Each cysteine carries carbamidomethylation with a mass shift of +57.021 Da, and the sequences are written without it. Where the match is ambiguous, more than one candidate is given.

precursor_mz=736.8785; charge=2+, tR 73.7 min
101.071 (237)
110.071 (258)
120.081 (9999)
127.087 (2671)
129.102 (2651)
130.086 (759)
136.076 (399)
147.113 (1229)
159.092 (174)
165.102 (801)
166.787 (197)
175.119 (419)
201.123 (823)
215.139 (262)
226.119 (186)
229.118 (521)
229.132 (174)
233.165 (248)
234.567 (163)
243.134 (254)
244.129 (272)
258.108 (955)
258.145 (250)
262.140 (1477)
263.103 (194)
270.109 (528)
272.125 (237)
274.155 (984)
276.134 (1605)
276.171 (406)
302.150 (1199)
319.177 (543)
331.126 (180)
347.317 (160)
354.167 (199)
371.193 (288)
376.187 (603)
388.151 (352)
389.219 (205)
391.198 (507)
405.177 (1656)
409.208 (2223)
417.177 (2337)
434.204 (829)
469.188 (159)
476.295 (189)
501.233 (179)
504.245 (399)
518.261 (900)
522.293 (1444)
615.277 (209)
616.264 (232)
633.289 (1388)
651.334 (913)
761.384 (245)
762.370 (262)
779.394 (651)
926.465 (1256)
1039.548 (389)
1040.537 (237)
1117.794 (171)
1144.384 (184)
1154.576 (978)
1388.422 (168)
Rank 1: [+43.0058]-FKDIFQEIFDK
ID confidence: 0.99
Other candidates: none
Calculated monoisotopic mass: 1471.7347 Da | Mass error: +5.2 ppm | Intensity explained: 76% | Taxon: Homo sapiens | Order not shown by the fragments: F1-K2
Interpreted peaks: imm. Q (101.071) | imm. F (120.081) | y1-18 (129.102) | y1-17 (130.086) | y1 (147.113) | int DI-28 (201.123) | int EI-28 (215.139) | int DI (229.118) | int EI (243.134) | y2-18 (244.129) | int QE (258.108) | y2 (262.140) | int FD (263.103) | int FQ (276.134) | b2-17 (302.150) | b2 (319.177) | int QEI (371.193) | int DIF (376.187) | int IFQ (389.219) | y3-18 (391.198) | int FQE (405.177) | y3 (409.208) | b3-17 (417.177) | b3 (434.204) | int DIFQ (504.245) | int IFQE (518.261) | y4 (522.293) | y5 (651.334) | y6-18 (761.384) | y6-17 (762.370) | y6 (779.394) | y7 (926.465) | y8 (1039.548) | y9 (1154.576)

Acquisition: The sample is from Homo sapiens. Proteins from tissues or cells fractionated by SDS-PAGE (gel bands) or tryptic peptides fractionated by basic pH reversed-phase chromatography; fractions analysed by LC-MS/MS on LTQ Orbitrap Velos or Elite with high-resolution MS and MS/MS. Conditions of this sample: clinical group: histologically normal; time: adult; material: CD4+ T cells; extract: SDS-PAGE gel protein fractionation; method: gel fractionation, LTQ Orbitrap Velos; fraction: 24. Protease used: trypsin. Peptide fragmentation: HCD.